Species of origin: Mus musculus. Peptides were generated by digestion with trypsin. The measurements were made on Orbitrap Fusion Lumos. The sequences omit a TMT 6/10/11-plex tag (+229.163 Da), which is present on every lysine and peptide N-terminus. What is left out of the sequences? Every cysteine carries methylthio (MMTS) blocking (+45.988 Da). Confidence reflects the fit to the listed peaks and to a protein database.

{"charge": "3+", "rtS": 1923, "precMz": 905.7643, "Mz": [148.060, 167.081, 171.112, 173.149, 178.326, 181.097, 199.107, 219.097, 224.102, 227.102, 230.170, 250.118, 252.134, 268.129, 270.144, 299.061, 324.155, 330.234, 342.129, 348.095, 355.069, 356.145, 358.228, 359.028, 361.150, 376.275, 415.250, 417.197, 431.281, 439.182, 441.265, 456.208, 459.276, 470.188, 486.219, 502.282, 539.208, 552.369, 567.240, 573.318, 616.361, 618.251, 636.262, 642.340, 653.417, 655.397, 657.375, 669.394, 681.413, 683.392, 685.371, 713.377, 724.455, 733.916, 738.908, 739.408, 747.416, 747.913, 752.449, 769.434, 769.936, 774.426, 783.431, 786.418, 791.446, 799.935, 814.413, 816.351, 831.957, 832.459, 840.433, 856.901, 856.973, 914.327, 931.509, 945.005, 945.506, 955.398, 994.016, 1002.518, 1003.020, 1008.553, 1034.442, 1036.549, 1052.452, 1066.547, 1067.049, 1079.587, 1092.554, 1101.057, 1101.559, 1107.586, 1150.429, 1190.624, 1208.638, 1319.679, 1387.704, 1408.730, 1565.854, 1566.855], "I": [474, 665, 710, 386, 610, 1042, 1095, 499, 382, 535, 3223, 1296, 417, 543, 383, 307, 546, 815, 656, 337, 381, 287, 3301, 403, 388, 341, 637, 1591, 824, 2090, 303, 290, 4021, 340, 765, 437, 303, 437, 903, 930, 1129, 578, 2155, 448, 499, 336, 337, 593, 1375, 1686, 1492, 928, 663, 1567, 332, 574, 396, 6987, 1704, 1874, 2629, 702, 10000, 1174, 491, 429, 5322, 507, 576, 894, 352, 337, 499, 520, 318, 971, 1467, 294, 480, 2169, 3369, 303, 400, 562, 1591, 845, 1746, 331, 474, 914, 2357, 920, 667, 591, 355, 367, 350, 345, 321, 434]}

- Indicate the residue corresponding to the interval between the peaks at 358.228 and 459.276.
  The gap is 101.048, which matches threonine (T), residue mass 101.048.

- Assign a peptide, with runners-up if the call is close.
  #1 QTPEEPPKEAPPEDQS(ph)PTAE | firm

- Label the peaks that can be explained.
  m/z 148.060: y1
m/z 171.112: internal-TP-CO
m/z 181.097: internal-TP-H2O
m/z 199.107: internal-TP
m/z 219.097: y2
m/z 227.102: internal-PE
m/z 230.170: tag ion
m/z 252.134: internal-PTA-H2O
m/z 270.144: internal-PTA
m/z 324.155: internal-EPP
m/z 330.234: a1
m/z 342.129: internal-PED
m/z 356.145: internal-PEE
m/z 358.228: b1
m/z 417.197: y4
m/z 431.281: a2
m/z 439.182: internal-PPED
m/z 441.265: b2-H2O
m/z 459.276: b2
m/z 470.188: internal-PEDQ
m/z 486.219: y5-H3PO4
m/z 552.369: internal-PPK
m/z 567.240: internal-PPEDQ
m/z 655.397: internal-PKEA
m/z 657.375: a4
m/z 681.413: internal-EPPK
m/z 683.392: b8++
m/z 685.371: b4
m/z 738.908: b9-H2O++
m/z 739.408: b9-H2O++ M+1
m/z 747.913: b9++
m/z 752.449: internal-PPKEA
m/z 774.426: b10-H2O++
m/z 783.431: b10++
m/z 786.418: a5
m/z 814.413: b5
m/z 831.957: b11++
m/z 832.459: b11++ M+1
m/z 945.005: b13++
m/z 945.506: b13++ M+1
m/z 955.398: y9-H3PO4
m/z 1002.518: b14++
m/z 1003.020: b14++ M+1
m/z 1052.452: y10-H3PO4
m/z 1066.547: b15++
m/z 1067.049: b15++ M+1
m/z 1101.057: b16-H3PO4++
m/z 1101.559: b16-H3PO4++ M+1
m/z 1150.429: y10
m/z 1565.854: b10
m/z 1566.855: b10 M+1

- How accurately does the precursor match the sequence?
  theoretical_mz=905.7649; error=-0.7 ppm.

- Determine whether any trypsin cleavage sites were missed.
  1, namely after K8.

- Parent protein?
  Myosin-binding protein C, fast-type (Mybpc2, Q5XKE0), residues 25 to 44.